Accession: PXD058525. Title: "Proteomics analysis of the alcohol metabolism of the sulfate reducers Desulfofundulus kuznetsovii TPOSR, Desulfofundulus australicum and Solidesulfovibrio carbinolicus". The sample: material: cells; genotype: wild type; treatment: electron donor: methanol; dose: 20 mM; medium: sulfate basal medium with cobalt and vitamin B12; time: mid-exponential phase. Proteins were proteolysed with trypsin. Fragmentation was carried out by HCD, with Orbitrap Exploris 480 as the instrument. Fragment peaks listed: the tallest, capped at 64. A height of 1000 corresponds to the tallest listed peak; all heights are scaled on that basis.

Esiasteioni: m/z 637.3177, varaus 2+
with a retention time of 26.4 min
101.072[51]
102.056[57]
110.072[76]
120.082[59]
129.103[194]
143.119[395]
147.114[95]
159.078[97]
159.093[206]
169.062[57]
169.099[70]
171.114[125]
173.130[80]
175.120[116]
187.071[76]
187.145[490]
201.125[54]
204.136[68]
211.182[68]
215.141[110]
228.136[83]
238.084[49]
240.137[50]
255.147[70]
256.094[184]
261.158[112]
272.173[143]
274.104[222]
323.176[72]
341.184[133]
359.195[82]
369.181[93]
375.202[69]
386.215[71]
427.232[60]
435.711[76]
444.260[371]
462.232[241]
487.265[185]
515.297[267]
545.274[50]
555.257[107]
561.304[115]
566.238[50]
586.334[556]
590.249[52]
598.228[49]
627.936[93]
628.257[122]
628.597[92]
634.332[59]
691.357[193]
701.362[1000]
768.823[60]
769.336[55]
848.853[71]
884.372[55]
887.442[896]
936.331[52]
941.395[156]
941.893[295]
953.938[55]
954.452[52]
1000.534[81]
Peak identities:
102.06,a_1
159.08,a_2
159.09,W immonium
169.06,b_2-H2O
169.10,internal-AP
173.13,internal-SL-CO
175.12,y_1
187.07,b_2
201.13,internal-SL
240.14,internal-AAP
256.09,b_3-H2O
274.10,b_3
341.18,internal-APAT
369.18,b_4-H2O
427.23,y_4-NH3
435.71,y_8-NH3^2+
444.26,y_4
515.30,y_5
555.26,b_5-H2O
586.33,y_6
701.36,y_7
887.44,y_8
1000.53,y_9
Top candidate: EGSLWDAAPATR
Confidence: very high
Mods: none | Elemental formula: C55H84N16O19 | Calculated mass: 1272.6099 Da | Explained intensity: 51% | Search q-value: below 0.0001 | Protein match: Polyamine ABC transporter ATP-binding protein (C3Y92_05455, A0A4P6HI47) | Residues: 81-92 | Observed mass: 1272.621 Da | Order not shown by the fragments: E1-G2, P9-T11